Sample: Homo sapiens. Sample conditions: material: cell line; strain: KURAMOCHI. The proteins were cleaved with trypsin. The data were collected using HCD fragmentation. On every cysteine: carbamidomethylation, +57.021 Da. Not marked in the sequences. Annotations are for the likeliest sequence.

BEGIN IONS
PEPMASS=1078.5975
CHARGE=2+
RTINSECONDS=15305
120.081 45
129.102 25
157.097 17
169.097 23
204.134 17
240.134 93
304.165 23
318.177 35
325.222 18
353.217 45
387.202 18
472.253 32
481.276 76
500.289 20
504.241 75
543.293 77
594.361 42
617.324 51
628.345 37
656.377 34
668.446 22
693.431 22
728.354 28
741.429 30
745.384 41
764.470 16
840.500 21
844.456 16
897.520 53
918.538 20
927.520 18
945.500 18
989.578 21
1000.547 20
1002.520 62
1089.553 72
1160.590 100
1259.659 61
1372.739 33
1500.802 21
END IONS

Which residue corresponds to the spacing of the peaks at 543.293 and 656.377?
Taking the difference yields 113.084, in agreement with leucine or isoleucine (L/I), residue mass 113.084.

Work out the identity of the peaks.
ion	m/z
y2 +GK	204.134
y3 +N	318.177
y5 +GE	504.241
y6 +L	617.324
y7 +Q	745.384
y8 +V	844.456
y9 +T	945.500
y10 +G	1002.520
y11 +S	1089.553
y12 +A	1160.590
y13 +V	1259.659
y14 +L	1372.739
y15 +Q	1500.802
y20++	1000.547
b1 +(carb)-I	157.097
b2 +F	304.165
b4 +PA	472.253
b5 +A	543.293
b6 +L	656.377
b8 +QL	897.520
y7-NH3	728.354
a1	129.102
internal PA	169.097
internal PAA	240.134
internal PAAL	353.217
internal FPAA	387.202
internal PAALQ	481.276
internal PAALQL	594.361
imm F	120.081

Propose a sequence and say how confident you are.
* (carb)-IFPAALQLVASGTVQLGENGK [0.99]

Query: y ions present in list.
y2, y3, y5, y6, y7, y8, y9, y10, y11, y12, y13, y14, y15 and y20.

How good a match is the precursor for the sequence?
The m/z should be 1078.5891 in theory, so the error is +7.8 ppm.

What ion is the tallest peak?
The ion at m/z 1160.590 is y12, corresponding to the last 12 residues (ASGTVQLGENGK), charge 1+.